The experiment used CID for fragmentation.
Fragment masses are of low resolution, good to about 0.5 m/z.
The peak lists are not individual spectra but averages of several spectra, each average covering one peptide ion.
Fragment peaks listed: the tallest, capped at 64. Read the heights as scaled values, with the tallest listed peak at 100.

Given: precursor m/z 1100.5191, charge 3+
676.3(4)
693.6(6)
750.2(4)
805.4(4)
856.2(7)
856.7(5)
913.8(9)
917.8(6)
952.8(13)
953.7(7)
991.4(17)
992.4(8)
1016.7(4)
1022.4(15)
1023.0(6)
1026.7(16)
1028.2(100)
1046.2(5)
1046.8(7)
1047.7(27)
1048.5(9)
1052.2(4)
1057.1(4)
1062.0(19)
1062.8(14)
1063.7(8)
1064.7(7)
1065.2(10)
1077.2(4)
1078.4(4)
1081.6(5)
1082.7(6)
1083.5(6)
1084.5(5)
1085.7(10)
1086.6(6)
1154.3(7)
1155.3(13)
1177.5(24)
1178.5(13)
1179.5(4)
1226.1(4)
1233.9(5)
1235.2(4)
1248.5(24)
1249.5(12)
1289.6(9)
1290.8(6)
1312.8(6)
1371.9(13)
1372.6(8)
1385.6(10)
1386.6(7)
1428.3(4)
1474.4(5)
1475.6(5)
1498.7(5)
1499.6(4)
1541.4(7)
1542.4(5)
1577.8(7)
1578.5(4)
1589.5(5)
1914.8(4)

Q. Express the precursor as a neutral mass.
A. 3298.535 Da, i.e. (m/z − 1.00728) × 3.

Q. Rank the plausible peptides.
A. AFPELFQC[Carbamidomethyl]HGTADDLVLHAWGEETNSNLK (99%)

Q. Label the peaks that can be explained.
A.
ion	m/z
y27+++	1028.2
y11	1248.5
y10	1177.5
b19++	1062.0
y9	991.4
b18++	1026.7
y25+++	952.8
b20++	1155.3
y24++	1371.9
y10 isotope	1178.5
y11 isotope	1249.5
y12	1385.6
y20++	1085.7
y16++	913.8
y9 isotope	992.4
y27++	1541.4
y15++	856.2
y12 isotope	1386.6
y21++	1154.3
b23++	1312.8
b13	1474.4
y13	1498.7
b13 isotope	1475.6
b14	1589.5
y19++	1057.1
b17	1914.8
y13 isotope	1499.6
y7	805.4
y25++	1428.3
y6	676.3

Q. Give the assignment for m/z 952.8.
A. m/z 952.8 is due to y25+++, that is, the last 25 residues (LFQCHGTADDLVLHAWGEETNSNLK), charge 3+.

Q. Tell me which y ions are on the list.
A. y6, y7, y9, y10, y11, y12, y13, y15, y16, y19, y20, y21, y24, y25 and y27.

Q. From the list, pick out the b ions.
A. b13, b14, b17, b18, b19, b20 and b23.